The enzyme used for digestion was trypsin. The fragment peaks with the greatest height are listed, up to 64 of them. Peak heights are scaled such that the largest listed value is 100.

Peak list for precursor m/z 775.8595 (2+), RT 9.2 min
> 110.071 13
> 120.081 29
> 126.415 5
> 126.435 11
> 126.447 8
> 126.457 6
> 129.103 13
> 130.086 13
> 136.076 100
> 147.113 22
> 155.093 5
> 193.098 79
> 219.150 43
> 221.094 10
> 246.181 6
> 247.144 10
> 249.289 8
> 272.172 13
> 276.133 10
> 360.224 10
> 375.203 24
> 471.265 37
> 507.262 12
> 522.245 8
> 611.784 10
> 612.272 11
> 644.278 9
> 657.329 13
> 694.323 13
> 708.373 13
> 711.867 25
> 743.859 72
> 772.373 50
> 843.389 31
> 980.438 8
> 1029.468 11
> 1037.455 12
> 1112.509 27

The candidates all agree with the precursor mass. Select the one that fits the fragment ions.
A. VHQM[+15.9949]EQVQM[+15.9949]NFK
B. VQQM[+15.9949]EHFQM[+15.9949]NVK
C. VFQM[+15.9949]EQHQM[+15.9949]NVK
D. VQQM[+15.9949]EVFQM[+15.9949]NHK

(C)

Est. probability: 99%
Fragment annotation:
precursor-CH4SO^2: 743.859
y6: 772.373
a2: 219.150
F immonium: 120.081
y9-CH4SO: 1112.509
b3: 375.203
y1: 147.113
y1-H2O: 129.103
H immonium: 110.071
y1-NH3: 130.086
y4: 507.262
y3: 360.224
b2: 247.144
y2: 246.181